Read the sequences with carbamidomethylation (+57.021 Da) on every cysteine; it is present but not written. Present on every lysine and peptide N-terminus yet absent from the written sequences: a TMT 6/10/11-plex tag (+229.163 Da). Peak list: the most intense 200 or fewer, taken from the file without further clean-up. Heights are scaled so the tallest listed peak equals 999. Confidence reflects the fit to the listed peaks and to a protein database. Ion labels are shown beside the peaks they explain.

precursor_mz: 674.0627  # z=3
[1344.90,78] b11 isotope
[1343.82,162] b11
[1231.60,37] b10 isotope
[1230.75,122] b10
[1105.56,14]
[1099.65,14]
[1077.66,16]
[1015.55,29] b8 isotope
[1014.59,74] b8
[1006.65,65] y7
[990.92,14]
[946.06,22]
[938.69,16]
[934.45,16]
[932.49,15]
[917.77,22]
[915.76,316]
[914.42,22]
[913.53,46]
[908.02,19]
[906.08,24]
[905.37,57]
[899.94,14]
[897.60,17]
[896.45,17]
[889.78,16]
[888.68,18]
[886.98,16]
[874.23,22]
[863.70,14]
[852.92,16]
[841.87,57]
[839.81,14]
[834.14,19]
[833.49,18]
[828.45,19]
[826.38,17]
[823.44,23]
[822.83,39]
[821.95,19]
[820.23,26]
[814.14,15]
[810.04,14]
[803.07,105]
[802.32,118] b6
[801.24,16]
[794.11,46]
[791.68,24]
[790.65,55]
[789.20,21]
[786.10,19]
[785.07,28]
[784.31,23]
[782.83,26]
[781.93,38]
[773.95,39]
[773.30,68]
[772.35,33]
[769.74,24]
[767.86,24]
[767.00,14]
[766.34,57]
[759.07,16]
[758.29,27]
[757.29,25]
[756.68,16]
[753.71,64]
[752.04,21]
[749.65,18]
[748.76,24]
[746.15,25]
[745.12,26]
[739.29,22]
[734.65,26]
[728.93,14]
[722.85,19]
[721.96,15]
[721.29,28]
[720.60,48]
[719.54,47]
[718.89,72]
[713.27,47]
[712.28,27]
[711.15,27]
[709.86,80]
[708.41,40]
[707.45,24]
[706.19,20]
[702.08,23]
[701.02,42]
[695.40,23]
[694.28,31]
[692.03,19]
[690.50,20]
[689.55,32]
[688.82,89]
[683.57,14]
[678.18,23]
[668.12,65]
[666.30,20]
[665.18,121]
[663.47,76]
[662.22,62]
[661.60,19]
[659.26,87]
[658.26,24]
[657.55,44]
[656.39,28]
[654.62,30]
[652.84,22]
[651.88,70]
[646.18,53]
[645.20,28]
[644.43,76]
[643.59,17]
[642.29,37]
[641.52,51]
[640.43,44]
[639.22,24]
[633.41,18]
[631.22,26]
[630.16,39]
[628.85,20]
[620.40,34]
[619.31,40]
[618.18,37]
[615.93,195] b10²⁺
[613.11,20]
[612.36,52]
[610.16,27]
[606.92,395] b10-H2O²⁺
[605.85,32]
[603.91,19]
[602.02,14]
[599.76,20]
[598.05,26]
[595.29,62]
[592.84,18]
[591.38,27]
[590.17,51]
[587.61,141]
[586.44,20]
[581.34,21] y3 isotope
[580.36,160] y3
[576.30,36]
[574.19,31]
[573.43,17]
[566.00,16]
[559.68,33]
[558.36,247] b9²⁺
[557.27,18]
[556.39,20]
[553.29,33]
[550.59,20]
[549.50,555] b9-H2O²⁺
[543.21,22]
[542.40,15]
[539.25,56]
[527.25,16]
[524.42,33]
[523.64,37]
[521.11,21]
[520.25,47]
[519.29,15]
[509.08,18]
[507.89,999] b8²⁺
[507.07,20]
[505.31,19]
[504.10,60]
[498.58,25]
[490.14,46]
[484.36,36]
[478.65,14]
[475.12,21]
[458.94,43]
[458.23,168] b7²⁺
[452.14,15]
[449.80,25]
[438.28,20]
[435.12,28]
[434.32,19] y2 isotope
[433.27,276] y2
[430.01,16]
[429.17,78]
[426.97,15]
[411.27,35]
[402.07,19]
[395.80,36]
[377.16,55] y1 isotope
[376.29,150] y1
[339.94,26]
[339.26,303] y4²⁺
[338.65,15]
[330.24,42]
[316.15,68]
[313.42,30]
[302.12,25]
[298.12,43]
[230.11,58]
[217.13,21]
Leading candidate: TGSVDIIVTDLPFGK
Estimated probability: 99%
Mods: only the fixed ones | Monoisotopic mass: 2019.1658 Da | Explained intensity: 41% | Backbone bonds with an ion: 9 of 14 | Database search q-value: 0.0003 | From protein: tRNA (guanine(6)-N(2))-methyltransferase THUMP3 (THUMPD3, Q9BV44) | Position in protein: 397-411 | Organism: Homo sapiens | Neutral mass: 2019.166 Da

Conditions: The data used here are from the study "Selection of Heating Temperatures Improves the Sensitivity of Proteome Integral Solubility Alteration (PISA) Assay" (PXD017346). Sample source (organism): Homo sapiens. Protein digestion was performed with trypsin. Recorded with CID fragmentation (instrument: Orbitrap Fusion). Fragment m/z values are accurate only to about 0.5.